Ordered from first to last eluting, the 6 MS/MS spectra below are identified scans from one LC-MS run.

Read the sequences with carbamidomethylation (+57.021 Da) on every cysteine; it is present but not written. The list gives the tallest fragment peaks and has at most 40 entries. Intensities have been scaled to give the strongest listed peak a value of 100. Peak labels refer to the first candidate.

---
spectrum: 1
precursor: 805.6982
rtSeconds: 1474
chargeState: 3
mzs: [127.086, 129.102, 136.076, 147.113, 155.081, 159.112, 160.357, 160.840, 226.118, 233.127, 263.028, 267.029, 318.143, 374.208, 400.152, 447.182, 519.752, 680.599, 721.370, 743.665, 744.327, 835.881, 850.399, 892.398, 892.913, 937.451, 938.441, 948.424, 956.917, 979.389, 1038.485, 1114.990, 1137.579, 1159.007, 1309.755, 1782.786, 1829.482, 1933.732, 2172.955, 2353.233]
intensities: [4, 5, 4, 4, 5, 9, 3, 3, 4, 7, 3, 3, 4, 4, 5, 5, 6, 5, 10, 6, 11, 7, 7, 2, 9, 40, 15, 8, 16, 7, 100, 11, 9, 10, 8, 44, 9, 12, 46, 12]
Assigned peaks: 147.113 is y1 +K; 721.370 is y6; 850.399 is y7 +E; 937.451 is y8 +S; 1038.485 is y9 +T; 519.752 is y9++; 1137.579 is y10 +V; 1782.786 is y16; 1114.990 is y20++; 743.665 is y20+++; 129.102 is y1-H2O; 226.118 is b3-H2O; 159.112 is a2; 127.086 is internal GP-CO; 155.081 is internal GP; 318.143 is internal GPY; 136.076 is imm(Y)
Rank 1: VSGPYENSENSNVTSESEETKK (confidence 0.90)
Chemical formula: C98H155N27O44 | Precursor mass error: +0.3 ppm | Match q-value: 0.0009

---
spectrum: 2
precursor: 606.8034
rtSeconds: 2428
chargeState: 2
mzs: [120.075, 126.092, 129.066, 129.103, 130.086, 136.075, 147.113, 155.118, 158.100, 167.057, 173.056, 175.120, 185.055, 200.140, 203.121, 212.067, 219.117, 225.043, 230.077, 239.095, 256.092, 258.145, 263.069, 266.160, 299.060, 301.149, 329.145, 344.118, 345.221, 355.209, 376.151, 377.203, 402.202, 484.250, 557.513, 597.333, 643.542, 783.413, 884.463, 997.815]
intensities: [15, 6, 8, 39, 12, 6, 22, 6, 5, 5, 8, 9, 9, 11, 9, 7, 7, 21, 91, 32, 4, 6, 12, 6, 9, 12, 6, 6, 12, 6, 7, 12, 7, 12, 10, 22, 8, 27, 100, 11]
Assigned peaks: 147.113 is y1 +K; 355.209 is y3 +AH; 484.250 is y4 +E; 597.333 is y5 +I; 783.413 is y6 +W; 884.463 is y7 +T; 173.056 is b2 +DG; 230.077 is b3 +G; 329.145 is b4 +V; 129.103 is y1-H2O; 130.086 is y1-NH3; 266.160 is y2-H2O; 212.067 is b3-H2O; 301.149 is a4; 258.145 is internal GVT
Rank 1: DGGVTWIEAHK (confidence 0.99)
Chemical formula: C54H81N15O17 | Precursor mass error: -1.0 ppm | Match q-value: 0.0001

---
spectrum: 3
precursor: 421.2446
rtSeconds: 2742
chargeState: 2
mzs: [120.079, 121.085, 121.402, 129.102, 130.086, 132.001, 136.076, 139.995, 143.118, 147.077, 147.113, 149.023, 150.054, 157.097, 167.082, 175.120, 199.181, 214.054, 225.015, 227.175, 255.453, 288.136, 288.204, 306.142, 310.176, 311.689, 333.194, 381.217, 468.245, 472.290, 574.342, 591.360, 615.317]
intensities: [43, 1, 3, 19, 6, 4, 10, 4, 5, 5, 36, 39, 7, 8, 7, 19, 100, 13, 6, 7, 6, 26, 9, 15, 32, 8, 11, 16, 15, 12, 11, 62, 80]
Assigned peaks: 147.113 is y1 +K; 310.176 is y2 +Y; 381.217 is y3 +A; 468.245 is y4 +S; 615.317 is y5 +F; 227.175 is b2 +LI; 129.102 is y1-H2O; 130.086 is y1-NH3; 199.181 is a2; 120.079 is imm(F); 136.076 is imm(Y)
Rank 1: LIFSAYK (confidence 0.95)
Chemical formula: C42H64N8O10 | Precursor mass error: +0.1 ppm | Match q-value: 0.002

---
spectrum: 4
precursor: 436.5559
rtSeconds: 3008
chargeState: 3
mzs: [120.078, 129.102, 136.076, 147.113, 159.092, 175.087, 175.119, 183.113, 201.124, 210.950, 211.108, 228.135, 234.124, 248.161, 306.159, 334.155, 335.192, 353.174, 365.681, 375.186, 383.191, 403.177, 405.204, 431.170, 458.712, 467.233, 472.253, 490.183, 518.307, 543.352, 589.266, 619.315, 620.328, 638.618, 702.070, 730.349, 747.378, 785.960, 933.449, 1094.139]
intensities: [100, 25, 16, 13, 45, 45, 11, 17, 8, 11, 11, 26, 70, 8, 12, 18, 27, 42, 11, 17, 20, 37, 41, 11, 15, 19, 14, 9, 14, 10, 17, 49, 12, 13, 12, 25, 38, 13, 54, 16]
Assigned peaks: 147.113 is y1 +K; 248.161 is y2 +T; 335.192 is y3 +S; 472.253 is y4 +H; 619.315 is y5 +F; 747.378 is y6 +Q; 933.449 is y7 +W; 467.233 is y7++; 228.135 is b2 +IN; 129.102 is y1-H2O; 159.092 is y3-H2O++; 730.349 is y6-NH3; 365.681 is y6-NH3++; 458.712 is y7-NH3++; 589.266 is y9-NH3++; 211.108 is b2-NH3; 306.159 is internal FW-CO; 334.155 is internal FW; 120.078 is imm(F)
Rank 1: INFWQFHSTK (confidence 0.99)
Chemical formula: C63H86N16O15 | Precursor mass error: +0.0 ppm | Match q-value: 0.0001

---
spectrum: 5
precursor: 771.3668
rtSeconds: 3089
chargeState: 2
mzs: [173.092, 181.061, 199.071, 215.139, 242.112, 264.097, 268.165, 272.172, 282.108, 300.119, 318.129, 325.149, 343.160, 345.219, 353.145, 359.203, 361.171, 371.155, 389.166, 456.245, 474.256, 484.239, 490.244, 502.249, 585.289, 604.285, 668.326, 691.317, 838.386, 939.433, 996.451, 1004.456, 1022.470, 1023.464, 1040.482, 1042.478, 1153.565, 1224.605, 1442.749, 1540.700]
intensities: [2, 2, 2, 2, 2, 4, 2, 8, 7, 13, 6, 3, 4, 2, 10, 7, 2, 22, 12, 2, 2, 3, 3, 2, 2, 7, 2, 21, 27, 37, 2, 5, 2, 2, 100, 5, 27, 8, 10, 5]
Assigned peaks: 272.172 is y2 +PR; 359.203 is y3 +S; 490.244 is y4 +M; 604.285 is y5 +N; 691.317 is y6 +S; 838.386 is y7 +F; 939.433 is y8 +T; 1040.482 is y9 +T; 1153.565 is y10 +I; 1224.605 is y11 +A; 318.129 is b3 +EST; 389.166 is b4 +A; 502.249 is b5 +I; 1022.470 is y9-H2O; 1023.464 is y9-NH3; 199.071 is b2-H2O; 300.119 is b3-H2O; 371.155 is b4-H2O; 484.239 is b5-H2O; 585.289 is b6-H2O; 361.171 is a4; 474.256 is a5; 173.092 is internal TA; 215.139 is internal IT
Rank 1: ESTAITTFSNMSPR (confidence 0.99)
Chemical formula: C64H104N18O24S | Precursor mass error: -0.1 ppm | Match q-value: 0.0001

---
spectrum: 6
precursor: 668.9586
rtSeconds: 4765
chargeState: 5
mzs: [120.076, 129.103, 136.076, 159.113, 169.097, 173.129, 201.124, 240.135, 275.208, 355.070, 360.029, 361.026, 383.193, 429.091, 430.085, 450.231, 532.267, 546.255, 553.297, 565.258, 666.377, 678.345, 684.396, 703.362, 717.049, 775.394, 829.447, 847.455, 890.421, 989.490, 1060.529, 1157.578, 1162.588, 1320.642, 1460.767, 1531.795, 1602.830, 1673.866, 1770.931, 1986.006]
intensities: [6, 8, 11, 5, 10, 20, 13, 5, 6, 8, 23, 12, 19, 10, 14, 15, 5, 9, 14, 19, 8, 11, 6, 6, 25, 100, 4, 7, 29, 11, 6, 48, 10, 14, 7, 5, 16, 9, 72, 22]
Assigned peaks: 275.208 is y2 +KK; 703.362 is y6; 1162.588 is y10; 1460.767 is y13 +AQV; 1531.795 is y14 +A; 1602.830 is y15 +A; 1673.866 is y16 +A; 1770.931 is y17 +P; 1986.006 is y20 +GSA; 129.103 is y1-H2O; 169.097 is b2-NH3; 240.135 is internal APA
Rank 1: GKDIQSLLSNLSVGSAPAAAAQVTTEKPSEDKK (confidence 0.90)
Chemical formula: C142H242N40O52 | Precursor mass error: +1.3 ppm | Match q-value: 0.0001
Likely co-fragmented peptide: SIAELGIYPAVDPLDSTSR [z=3] - 201.124 is b2; 450.231 is y4; 565.258 is y5; 678.345 is y6; 684.396 is b7; 775.394 is y7; 847.455 is b8; 890.421 is y8; 989.490 is y9; 1060.529 is y10; 1157.578 is y11; 1320.642 is y12

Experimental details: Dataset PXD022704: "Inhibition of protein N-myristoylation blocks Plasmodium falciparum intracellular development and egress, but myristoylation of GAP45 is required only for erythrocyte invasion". Organism of origin: Plasmodium falciparum 3D7. The sample: strain: 3D7; material: schizont-stage parasites (saponin-lysed infected erythrocytes); treatment: vehicle (DMSO); time: 11 hours labelling, 34 to 45 hours post-invasion; medium: RPMI 1640 with Albumax II; extract: YnMyr-labelled proteins, neutravidin enriched. Enzyme: trypsin. Instrument of acquisition: Q Exactive.